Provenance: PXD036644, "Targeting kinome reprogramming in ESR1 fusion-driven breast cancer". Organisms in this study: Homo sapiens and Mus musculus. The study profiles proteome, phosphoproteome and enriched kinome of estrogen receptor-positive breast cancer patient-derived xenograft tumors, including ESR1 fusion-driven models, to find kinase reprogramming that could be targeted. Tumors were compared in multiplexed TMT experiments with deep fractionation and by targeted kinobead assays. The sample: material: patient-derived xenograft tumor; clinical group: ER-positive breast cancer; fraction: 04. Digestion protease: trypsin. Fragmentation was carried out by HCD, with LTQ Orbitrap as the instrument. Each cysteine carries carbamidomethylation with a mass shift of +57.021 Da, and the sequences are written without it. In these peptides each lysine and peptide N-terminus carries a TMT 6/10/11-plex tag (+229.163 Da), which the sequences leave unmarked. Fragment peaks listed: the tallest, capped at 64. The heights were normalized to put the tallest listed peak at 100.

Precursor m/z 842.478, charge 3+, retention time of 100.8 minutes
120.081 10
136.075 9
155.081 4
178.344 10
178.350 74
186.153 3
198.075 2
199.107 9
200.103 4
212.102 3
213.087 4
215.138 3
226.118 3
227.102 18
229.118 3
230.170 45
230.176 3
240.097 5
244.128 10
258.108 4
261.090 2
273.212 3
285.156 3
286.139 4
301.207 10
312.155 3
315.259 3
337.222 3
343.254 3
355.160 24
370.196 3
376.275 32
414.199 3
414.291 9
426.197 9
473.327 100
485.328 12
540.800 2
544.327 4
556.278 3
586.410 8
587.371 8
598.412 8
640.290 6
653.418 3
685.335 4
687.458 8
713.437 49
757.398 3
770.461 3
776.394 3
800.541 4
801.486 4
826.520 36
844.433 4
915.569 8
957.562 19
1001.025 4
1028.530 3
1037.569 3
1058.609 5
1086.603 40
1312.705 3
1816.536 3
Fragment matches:
* 473.327 = y2
* 713.437 = b5
* 230.170 = cleaved tag
* 1086.603 = b8
* 826.520 = b6
* 376.275 = y1
* 355.160 = PEQ internal
* 957.562 = b7
* 227.102 = EP internal
* 485.328 = b3
* 301.207 = b1
* 199.107 = EP-CO internal
* 426.197 = PEQA internal
* 414.291 = b2
* 598.412 = b4
* 687.458 = y4
* 915.569 = y6
* 586.410 = y3
* 640.290 = PEQAVD internal
* 240.097 = EQ-H2O internal
* 1058.609 = a8
* 800.541 = y5
* 286.139 = AVD internal
* 258.108 = EQ internal
* 200.103 = QA internal
* 1312.705 = b10
* 273.212 = a1
* 215.138 = LT internal
* 414.199 = QAVD internal
* 229.118 = LD internal
* 261.090 = ME internal
What it could be: {"ALALDLMEPEQAVDLTLPK": "99%"}
Molecular formula: C108[13C]8H195N23[15N]2O34S
Theoretical neutral mass: 2524.4228 Da
Intensity explained: 70%
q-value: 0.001
Protein: X-ray repair cross-complementing protein 6 (XRCC6, P12956)
Observed mass: 2524.412 Da
Cleavage: one end was not made by the enzyme
Residues the ladder does not order: P9-E10, Q11-V13